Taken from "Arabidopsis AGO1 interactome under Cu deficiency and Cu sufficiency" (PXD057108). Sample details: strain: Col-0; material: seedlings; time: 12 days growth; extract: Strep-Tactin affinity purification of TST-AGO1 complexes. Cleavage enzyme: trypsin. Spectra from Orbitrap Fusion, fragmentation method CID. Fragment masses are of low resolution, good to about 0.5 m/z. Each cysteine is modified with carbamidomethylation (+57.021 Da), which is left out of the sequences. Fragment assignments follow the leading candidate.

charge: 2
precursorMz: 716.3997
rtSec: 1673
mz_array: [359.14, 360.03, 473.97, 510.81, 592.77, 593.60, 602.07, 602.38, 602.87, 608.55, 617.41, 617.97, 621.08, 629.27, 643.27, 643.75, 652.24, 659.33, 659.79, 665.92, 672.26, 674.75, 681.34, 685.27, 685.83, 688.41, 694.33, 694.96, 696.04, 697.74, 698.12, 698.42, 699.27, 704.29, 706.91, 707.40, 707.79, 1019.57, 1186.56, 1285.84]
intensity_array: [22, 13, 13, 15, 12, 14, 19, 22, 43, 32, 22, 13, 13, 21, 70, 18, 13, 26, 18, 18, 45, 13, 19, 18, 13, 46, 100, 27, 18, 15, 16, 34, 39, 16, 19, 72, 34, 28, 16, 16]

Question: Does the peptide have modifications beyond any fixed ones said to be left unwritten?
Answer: No.

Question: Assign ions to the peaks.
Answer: 359.14 -> y3+ | 602.38 -> y5+ | 1019.57 -> y8+ | 617.41 -> y10++ | 665.92 -> y11++ | 1186.56 -> b10+ | 1285.84 -> b11+ | 643.27 -> b11++ | 608.55 -> y10-H2O++ | 707.40 -> precursor-H2O++

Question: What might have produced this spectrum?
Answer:
- TPTICKEKDIVK	0.99

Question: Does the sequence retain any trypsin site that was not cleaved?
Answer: 2 left uncut: after K6 and K8.